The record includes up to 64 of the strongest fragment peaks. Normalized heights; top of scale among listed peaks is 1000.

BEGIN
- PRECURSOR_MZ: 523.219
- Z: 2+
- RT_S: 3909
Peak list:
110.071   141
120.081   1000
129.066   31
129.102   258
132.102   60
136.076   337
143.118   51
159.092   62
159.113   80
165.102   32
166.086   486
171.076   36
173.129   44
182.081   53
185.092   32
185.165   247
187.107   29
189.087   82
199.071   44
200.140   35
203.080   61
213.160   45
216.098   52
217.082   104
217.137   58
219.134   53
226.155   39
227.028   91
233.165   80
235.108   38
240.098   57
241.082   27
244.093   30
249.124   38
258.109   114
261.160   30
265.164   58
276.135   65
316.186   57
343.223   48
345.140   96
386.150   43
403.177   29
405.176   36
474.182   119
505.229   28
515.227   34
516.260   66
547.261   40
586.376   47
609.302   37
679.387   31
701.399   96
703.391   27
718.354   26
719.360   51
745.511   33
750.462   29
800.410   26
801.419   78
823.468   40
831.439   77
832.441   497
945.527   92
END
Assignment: SEQEFQMF (prob. 80%) or something else (prob. 20%)
Matched peaks:
120.08	immonium F
166.09	y1
189.09	a2
199.07	b2-H2O
217.08	b2
345.14	b3
405.18	int QEF
474.18	b4

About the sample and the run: organism=Homo sapiens. Conditions of this sample: material: lung tumor tissue; clinical group: non-small cell lung carcinoma; extract: MHC class I immunoprecipitation (W6/32), eluted peptides. No protease was used to prepare these peptides. For these measurements the instrument was orbitrap.